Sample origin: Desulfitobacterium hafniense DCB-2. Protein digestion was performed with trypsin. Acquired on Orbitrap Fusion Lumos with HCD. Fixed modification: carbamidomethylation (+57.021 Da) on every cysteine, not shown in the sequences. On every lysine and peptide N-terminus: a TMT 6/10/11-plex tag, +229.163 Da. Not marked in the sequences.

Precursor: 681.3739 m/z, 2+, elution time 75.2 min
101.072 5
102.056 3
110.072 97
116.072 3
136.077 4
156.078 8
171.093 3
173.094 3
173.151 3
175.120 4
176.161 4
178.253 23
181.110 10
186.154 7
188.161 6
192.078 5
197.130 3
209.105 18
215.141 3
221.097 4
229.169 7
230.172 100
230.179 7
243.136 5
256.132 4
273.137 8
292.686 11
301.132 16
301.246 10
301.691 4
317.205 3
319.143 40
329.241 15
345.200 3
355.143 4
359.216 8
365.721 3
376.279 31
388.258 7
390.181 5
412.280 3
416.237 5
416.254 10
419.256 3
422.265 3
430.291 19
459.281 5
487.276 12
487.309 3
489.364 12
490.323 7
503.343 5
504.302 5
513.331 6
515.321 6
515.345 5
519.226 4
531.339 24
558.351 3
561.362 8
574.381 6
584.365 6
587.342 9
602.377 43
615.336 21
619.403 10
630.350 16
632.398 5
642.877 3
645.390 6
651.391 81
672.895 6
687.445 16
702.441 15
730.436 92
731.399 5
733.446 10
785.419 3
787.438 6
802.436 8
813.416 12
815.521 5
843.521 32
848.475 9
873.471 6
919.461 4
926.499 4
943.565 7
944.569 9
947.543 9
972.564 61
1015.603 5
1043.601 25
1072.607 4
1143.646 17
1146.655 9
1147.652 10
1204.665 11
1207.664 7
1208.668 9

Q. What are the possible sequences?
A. VTTAQLEAHY (99%)

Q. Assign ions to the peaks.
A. whole tag at 230.172 | imm H at 110.072 | b_5 at 730.436 | b_7 at 972.564 | b_4 at 602.377 | y_2 at 319.143 | b_6 at 843.521 | b_8 at 1043.601 | b_3 at 531.339 | b_2 at 430.291 | y_2-H2O at 301.132 | b_1 at 329.241 | a_5 at 702.441 | a_1 at 301.246 | a_7 at 944.569 | a_4 at 574.381 | b_3-H2O at 513.331 | b_4-H2O at 584.365 | a_6 at 815.521 | y_3 at 390.181 | imm Q at 101.072 | a_3 at 503.343 | a_8 at 1015.603 | imm Y at 136.077 | y_4 at 519.226 | imm E at 102.056 | b_2-H2O at 412.280

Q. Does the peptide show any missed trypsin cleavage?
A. No, none.

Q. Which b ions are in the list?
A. b1, b2, b3, b4, b5, b6, b7 and b8.

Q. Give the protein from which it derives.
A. Flotillin-like protein FloA (floA, B8FYJ9), residues 75 to 84.

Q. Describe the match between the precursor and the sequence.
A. Compared with the calculated m/z (681.3668), the error amounts to +10.5 ppm.